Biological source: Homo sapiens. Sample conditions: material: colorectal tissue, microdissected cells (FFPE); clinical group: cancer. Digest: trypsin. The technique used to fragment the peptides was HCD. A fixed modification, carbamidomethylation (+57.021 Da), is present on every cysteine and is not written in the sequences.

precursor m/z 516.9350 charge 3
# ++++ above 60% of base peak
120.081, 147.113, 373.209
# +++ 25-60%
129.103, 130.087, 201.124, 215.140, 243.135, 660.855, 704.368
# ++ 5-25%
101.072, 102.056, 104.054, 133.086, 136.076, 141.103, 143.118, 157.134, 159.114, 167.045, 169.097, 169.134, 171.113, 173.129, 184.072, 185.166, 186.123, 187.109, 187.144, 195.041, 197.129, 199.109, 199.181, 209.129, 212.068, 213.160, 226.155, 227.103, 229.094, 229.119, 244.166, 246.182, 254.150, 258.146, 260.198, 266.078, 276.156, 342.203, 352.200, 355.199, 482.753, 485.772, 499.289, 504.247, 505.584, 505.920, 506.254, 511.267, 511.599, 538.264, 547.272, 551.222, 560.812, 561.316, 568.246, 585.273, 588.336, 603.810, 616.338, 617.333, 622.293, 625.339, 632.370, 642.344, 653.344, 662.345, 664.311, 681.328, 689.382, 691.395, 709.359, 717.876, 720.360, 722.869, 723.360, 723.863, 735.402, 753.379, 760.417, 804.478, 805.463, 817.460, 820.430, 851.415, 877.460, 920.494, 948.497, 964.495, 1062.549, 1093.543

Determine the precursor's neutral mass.
M = (m/z − 1.00728) × 3 = 1547.783 Da.

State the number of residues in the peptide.
13 residues.

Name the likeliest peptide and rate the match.
NNAERIFSLMPEK 99%

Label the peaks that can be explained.
102.056  Imm-E
104.054  Imm-M
120.081  Imm-F
129.103  y1-H2O
130.087  y1-NH3
147.113  y1
173.129  internal-SL-CO
187.109  y3^2
199.109  internal-PE-CO
201.124  internal-SL
212.068  b2-NH3
227.103  internal-PE
229.094  b2
258.146  y2-H2O
276.156  y2
355.199  y3-H2O
373.209  y3
504.247  y4
560.812  y9^2
561.316  y9^2 13C
568.246  b5-NH3
585.273  b5
616.338  y10-H2O^2
617.333  y5
625.339  y10^2
660.855  y11^2
681.328  b6-NH3
704.368  y6
709.359  y12-NH3^2
717.876  y12^2

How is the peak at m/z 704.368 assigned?
For m/z 704.368, the assignment is y6: the last 6 residues (SLMPEK), charge 1+.

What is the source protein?
Small ribosomal subunit protein mS39 (PTCD3, Q96EY7), residues 242 to 254.